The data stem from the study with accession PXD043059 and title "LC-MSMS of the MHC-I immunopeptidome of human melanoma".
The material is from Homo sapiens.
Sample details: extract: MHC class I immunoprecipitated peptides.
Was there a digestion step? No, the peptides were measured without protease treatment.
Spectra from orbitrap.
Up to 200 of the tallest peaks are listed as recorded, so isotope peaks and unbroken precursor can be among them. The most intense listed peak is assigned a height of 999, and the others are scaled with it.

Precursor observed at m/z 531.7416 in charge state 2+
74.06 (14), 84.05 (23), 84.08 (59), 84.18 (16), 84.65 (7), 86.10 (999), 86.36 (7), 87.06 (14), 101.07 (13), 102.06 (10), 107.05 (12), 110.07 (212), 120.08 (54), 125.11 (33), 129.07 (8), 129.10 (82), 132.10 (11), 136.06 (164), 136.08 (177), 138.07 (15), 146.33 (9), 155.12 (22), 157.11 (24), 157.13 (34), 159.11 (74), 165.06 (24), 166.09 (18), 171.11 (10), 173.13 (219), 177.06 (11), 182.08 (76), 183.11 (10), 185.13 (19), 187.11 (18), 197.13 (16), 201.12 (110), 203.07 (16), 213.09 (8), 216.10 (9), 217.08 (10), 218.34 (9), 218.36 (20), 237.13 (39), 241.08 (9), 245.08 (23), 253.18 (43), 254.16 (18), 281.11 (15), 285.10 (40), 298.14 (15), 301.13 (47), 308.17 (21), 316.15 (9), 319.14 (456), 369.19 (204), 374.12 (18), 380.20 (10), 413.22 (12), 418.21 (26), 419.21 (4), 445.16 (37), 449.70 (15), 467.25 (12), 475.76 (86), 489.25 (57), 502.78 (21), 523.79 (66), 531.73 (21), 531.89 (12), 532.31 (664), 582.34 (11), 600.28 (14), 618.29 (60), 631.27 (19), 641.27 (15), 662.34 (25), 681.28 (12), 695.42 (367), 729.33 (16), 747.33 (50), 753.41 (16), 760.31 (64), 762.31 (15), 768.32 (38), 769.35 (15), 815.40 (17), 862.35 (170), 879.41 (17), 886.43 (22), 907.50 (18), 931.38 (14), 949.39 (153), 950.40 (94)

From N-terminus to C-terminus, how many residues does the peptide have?
The peptide is 9 residues long.

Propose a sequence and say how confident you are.
- LSDEEAVHY [very strong]

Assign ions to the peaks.
182.08 y1; 319.14 y2; 418.21 y3; 489.25 y4; 618.29 y5; 747.33 y6; 862.35 y7; 949.39 y8; 201.12 b2; 316.15 b3; 301.13 y2-18; 600.28 y5-18; 729.33 y6-18; 931.38 y8-18; 183.11 b2-18; 298.14 b3-18; 173.13 a2; 171.11 int AV; 203.07 int SD; 217.08 int DE-28; 245.08 int DE; 308.17 int AVH; 374.12 int DEE; 445.16 int DEEA; 84.05 E-18 immonium; 86.10 L/I immonium; 102.06 E immonium; 110.07 H immonium; 136.08 Y immonium; 419.21 y3 M+1

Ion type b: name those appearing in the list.
b2 and b3.

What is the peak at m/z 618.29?
The peak at m/z 618.29 belongs to y5, i.e. the last 5 residues (EAVHY), charge 1+.

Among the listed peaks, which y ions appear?
y1, y2, y3, y4, y5, y6, y7 and y8.

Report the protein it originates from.
Phosphatidylinositol 3-kinase catalytic subunit type 3 (PIK3C3, Q8NEB9), residues 850 to 858.